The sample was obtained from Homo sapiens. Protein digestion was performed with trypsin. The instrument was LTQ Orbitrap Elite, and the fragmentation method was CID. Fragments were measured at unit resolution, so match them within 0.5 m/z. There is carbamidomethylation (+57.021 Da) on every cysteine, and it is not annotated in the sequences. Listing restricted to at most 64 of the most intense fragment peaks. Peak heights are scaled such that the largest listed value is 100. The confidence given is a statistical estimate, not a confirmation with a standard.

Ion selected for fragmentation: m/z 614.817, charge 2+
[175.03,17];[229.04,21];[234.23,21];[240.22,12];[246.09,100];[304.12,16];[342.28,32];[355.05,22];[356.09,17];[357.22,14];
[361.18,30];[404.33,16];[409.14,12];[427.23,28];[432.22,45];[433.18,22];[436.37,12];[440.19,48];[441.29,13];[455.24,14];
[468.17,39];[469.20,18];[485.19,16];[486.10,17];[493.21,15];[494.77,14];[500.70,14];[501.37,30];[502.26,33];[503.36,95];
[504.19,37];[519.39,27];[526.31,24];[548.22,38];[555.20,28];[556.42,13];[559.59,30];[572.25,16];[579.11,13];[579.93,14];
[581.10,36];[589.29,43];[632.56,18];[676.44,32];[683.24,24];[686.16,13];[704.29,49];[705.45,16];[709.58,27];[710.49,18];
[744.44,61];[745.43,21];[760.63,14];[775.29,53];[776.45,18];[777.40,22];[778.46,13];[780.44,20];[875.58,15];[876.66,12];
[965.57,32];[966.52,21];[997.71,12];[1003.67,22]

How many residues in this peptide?
11 residues in total.

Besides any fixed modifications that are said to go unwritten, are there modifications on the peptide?
No reportable modification.

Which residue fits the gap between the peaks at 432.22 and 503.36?
Gap: 71.14 | Match: alanine (A) | Residue mass: 71.04

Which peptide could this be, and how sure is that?
QENIQLAADAR, probability 99%

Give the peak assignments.
y1 at 175.03 | y2 at 246.09 | b3-17 at 355.05 | y3 at 361.18 | y4 at 432.22 | b4-17 at 468.17 | b4 at 485.19 | y5 at 503.36 | y5 isotope at 504.19 | y7 at 744.44 | y7 isotope at 745.43 | b7-17 at 780.44

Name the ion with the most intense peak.
That's y2 at m/z 246.09, in other words the last 2 residues (AR), charge 1+.

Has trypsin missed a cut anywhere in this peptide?
No, none.